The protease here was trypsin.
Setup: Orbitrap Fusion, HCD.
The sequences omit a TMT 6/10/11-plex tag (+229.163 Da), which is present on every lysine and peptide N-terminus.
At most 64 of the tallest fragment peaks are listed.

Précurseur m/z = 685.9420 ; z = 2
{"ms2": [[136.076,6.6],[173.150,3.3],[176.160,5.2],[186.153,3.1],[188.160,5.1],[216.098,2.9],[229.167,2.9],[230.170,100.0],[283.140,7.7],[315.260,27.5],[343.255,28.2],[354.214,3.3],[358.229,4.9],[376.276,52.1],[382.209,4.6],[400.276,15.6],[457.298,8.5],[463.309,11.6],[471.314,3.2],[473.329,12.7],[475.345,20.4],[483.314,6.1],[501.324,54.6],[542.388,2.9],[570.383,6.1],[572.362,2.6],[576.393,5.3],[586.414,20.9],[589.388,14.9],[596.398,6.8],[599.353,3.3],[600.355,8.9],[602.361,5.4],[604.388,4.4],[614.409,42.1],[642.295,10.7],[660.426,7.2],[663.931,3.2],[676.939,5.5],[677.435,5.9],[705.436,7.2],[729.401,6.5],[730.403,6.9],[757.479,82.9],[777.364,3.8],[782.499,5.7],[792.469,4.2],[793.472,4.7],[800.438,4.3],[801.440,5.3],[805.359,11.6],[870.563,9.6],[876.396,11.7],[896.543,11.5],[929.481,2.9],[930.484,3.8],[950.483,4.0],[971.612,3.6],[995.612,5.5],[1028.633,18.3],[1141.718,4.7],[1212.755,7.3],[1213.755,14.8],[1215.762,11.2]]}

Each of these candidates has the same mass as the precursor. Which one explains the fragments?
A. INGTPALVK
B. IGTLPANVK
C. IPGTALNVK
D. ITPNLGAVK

(B)

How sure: very high
Fragment annotation: tag ion 230.170, y(5) 757.479, b(3) 501.324, y(1) 376.276, b(4) 614.409, b(1) 343.255, a(1) 315.260, a(4) 586.414, y(2) 475.345, y(8) 1028.633, b(2) 400.276, y(3) 589.388, a(3) 473.329, b(7) 896.543, y(6) 870.563, int PAN 283.140, y(4) 660.426, b(4)-H2O 596.398, b(3)-H2O 483.314, parent-NH3^2 677.435, b(6) 782.499, b(8) 995.612, parent-H2O^2 676.939, int PANV 382.209, y(7) 971.612, y(3)-NH3 572.362